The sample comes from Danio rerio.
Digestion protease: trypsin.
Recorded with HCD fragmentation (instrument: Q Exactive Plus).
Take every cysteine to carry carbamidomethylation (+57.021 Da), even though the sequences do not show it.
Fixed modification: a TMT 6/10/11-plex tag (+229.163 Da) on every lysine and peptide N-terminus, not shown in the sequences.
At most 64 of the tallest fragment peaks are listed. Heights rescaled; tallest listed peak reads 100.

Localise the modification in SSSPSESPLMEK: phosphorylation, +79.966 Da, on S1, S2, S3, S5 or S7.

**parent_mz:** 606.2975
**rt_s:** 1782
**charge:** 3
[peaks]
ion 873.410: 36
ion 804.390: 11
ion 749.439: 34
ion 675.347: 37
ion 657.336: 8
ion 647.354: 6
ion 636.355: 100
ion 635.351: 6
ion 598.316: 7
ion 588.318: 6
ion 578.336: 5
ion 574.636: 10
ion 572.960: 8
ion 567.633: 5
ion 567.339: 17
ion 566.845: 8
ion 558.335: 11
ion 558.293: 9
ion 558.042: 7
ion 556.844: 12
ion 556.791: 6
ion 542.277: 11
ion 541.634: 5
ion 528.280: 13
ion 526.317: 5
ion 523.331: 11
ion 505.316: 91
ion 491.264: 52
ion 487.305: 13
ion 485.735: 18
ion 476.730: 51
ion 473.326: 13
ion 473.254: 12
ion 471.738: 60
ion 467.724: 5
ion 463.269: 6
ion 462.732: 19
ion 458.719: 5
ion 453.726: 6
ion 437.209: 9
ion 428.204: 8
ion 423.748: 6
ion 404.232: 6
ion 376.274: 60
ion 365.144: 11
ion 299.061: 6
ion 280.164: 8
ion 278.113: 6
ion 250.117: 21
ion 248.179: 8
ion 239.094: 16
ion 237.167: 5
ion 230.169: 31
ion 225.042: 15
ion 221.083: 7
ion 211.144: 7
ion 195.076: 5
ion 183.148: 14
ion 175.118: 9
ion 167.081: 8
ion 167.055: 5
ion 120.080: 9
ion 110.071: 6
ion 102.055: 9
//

The signal assigned to b5 at 675.347 and b6 at 804.390 is compatible with S7 and not with S5. The site that agrees with b3 at 491.264, b5 at 675.347 and b6 at 804.390 is S7 and not S3. The modification must be on S7, not on S2, to fit b3 at 491.264, b5 at 675.347 and b6 at 804.390. Site = S7; peptide = SSSPSES[Phospho]PLMEK.

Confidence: near certain, 99%
Annotated peaks:
y1 376.27
y2 505.32
y3 636.36
y4 749.44
y5^2 423.75
b2 404.23
b3 491.26
b4 588.32
b5 675.35
b6 804.39
y2-18 487.31
b3-18 473.25
b5-18 657.34
b7-98 873.41
a3 463.27
a5 647.35
internal PL-28 183.15
internal PL 211.14
E immonium 102.06
cleaved tag 230.17